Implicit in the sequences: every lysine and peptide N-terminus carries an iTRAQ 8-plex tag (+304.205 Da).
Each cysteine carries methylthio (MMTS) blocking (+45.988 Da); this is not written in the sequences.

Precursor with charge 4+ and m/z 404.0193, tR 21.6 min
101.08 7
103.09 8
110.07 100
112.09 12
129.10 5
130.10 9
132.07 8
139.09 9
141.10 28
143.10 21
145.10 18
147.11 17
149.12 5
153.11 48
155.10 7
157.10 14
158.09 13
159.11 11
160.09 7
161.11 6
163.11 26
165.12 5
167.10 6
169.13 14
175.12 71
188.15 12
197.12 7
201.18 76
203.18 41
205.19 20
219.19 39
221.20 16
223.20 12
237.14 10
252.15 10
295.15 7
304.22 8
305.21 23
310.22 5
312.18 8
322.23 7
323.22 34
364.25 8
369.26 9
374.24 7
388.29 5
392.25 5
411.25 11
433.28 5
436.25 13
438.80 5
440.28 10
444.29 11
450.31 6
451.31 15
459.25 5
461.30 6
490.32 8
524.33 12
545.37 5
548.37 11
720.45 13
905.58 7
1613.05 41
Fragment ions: 110.07 is imm(H); 158.09 is y1-NH3; 175.12 is y1; 295.15 is y2-NH3; 305.21 is intact tag; 312.18 is y2; 369.26 is b1++; 411.25 is y3; 438.80 is b2-NH3++; 524.33 is y4; 545.37 is b4++; 720.45 is y6; 1613.05 is parent
Best hit: KRPVIVHR (secure, 99%)
Precursor mass error: -1.8 ppm
Backbone bonds with an ion: 6 of 7
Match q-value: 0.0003
Precursor neutral mass: 1612.048 Da
Order taken from the database: P3-V4

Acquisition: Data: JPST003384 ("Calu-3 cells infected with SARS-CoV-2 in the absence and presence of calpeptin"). The sample was sourced from Homo sapiens. Proteolysis: trypsin. Instrument | TripleTOF 5600.